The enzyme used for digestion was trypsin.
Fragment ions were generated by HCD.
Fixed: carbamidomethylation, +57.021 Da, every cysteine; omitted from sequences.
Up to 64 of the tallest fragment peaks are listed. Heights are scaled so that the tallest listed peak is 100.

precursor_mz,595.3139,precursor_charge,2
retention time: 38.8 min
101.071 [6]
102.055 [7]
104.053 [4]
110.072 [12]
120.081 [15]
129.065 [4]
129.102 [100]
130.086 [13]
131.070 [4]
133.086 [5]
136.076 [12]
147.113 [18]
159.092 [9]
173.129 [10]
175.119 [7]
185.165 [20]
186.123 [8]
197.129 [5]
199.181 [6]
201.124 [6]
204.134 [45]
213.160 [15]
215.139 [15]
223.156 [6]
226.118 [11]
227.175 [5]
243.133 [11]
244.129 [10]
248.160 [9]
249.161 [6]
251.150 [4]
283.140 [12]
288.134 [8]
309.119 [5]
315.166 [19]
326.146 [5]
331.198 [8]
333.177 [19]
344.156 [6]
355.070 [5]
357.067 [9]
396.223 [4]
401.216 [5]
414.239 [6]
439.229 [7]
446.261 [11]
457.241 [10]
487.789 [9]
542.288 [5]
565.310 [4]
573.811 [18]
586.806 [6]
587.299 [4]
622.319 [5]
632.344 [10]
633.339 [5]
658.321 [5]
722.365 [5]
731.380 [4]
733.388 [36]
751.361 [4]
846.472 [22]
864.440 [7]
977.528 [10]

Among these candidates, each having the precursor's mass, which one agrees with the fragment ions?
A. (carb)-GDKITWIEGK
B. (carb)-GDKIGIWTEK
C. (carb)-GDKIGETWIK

A ((carb)-GDKITWIEGK).

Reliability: near certain
Annotation: E immonium (102.055) | y1-H2O (129.102) | y1-NH3 (130.086) | y1 (147.113) | W immonium (159.092) | y2-H2O (186.123) | y2 (204.134) | y3-H2O (315.166) | b3-H2O (326.146) | y3 (333.177) | b3 (344.156) | int. ITW (401.216) | b4-H2O (439.229) | y4 (446.261) | b4 (457.241) | y8²⁺ (487.789) | precursor-NH3²⁺ (586.806) | y5 (632.344) | y6 (733.388) | y7 (846.472)